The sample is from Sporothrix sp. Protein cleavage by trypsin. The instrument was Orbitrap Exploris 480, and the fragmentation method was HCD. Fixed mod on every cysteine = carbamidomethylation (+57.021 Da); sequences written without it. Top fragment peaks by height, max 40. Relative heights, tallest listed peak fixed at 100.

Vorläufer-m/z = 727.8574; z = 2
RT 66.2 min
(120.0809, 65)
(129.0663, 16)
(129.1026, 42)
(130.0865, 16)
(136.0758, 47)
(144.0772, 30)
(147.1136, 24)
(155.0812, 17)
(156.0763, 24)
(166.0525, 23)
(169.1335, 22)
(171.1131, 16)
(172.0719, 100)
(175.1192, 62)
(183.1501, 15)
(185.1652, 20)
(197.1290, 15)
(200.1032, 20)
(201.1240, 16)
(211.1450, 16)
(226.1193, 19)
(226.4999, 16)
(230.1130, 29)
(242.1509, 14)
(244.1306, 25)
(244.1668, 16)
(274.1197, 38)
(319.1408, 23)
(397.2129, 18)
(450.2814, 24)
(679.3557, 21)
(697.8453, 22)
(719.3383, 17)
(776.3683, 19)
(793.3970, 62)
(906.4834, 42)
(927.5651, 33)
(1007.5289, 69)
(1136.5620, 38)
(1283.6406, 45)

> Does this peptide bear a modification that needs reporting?
Yes, namely carbamylation on the N-terminus.

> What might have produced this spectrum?
* [Carbamyl]-QFETLNNDFKR: 0.85

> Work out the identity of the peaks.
{"120.0809": "immonium F", "144.0772": "a1", "172.0719": "b1", "175.1192": "y1", "319.1408": "b2", "450.2814": "y3", "679.3557": "y5", "719.3383": "parent-NH3++", "793.3970": "y6", "906.4834": "y7", "1007.5289": "y8", "1136.5620": "y9", "1283.6406": "y10"}

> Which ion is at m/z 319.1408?
m/z 319.1408: b2, the first 2 residues (QF), charge 1+.

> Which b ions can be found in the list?
b1 and b2.